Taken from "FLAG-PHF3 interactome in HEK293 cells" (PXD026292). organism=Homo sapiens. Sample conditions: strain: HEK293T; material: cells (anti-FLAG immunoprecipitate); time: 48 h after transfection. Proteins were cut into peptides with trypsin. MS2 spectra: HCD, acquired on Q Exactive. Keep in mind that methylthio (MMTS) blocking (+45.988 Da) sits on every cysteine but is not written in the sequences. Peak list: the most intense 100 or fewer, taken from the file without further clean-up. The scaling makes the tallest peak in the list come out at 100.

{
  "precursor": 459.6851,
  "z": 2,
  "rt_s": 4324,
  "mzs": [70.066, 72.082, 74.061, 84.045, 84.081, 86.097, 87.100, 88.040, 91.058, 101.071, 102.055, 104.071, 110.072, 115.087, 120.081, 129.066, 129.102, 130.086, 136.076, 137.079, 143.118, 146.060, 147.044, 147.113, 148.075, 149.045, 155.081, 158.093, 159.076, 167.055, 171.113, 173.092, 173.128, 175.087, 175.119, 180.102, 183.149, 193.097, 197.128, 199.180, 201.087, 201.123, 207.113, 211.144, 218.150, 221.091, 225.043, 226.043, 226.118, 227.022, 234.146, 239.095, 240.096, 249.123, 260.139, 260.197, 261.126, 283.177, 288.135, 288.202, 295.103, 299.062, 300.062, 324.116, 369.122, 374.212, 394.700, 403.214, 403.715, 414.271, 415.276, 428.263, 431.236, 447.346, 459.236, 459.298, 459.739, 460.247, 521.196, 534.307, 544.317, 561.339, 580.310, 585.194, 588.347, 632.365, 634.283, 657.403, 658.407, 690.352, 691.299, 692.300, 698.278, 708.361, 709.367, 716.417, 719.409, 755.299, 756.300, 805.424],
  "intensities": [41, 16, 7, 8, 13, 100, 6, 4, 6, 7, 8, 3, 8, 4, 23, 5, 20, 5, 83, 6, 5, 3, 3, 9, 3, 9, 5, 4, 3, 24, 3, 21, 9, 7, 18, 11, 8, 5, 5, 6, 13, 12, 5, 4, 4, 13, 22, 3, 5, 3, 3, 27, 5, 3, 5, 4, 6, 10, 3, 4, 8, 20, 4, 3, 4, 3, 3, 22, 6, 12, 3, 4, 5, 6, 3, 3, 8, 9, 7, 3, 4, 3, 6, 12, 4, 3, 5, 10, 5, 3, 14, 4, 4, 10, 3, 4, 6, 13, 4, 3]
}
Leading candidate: YGLNM[+15.9949]CR
Confidence: 99%
Mods: oxidation on M5; Formula: C36H59N11O11S3; Calculated mass: 917.3558 Da; Mass error: -0.1 ppm; Bonds covered: 5 of 6; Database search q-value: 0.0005; Protein match: Small ribosomal subunit protein uS14 (RPS29, P62273); Position in protein: 34-40; Protein's organism: Homo sapiens; Precursor neutral mass: 917.356 Da
Ions assigned:
86.097 L/I immonium
87.100 L/I immonium 13C
136.076 Y immonium
137.079 Y immonium 13C
158.093 y1-NH3
175.119 y1
193.097 a2
221.091 b2
324.116 y2
521.196 y4-CH4SO
585.194 y4
634.283 y5-CH4SO
691.299 y6-CH4SO
692.300 y6-CH4SO 13C
698.278 y5
755.299 y6
756.300 y6 13C